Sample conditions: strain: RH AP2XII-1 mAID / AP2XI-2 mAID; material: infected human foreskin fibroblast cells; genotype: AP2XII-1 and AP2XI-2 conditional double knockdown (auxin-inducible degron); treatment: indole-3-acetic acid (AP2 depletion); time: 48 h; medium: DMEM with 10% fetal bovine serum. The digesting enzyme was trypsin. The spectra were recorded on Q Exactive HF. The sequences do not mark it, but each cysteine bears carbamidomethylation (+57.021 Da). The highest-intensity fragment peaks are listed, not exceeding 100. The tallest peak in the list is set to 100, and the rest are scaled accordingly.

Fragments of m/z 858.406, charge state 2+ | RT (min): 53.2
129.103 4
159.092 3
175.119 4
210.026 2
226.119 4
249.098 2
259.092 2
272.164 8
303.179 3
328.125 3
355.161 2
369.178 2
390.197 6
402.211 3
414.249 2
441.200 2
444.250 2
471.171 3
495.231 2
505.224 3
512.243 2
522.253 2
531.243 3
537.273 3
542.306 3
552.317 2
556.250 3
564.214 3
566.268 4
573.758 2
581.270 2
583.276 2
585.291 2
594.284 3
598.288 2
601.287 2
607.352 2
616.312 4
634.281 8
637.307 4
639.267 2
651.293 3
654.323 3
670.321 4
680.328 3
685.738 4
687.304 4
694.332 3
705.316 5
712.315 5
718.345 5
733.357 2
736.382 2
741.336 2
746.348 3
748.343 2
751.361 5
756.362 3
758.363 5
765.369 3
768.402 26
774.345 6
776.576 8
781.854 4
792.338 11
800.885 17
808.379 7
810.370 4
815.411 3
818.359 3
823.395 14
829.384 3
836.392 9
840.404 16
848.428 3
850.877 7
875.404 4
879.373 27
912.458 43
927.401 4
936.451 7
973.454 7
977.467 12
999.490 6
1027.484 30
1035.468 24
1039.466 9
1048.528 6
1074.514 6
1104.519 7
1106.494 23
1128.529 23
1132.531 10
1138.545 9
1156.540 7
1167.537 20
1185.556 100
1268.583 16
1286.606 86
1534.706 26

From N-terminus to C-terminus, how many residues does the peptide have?
17 residues long.

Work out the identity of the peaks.
1185.56 y12; 1286.61 y13; 912.46 y9; 1027.48 y10; 768.40 y7; 1128.53 y11; 1167.54 y12-H2O; 1268.58 y13-H2O; 175.12 y1; 226.12 b3-H2O; 556.25 y11-NH3^2+; 159.09 Imm-W; 542.31 y5; 654.32 y6-NH3; 414.25 y4; 355.16 internal PEQ

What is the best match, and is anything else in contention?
{"ATAWTGTDGSPEQAAPR": 0.99}
Another precursor seems to contribute: AAEESLVAQHTQAQAGVSSAEDAGDK (3+), giving 390.20 y4; 505.22 y5; 601.29 b6; 792.34 y8; 879.37 y9; 1035.47 y11; 1106.49 y12; 1534.71 y16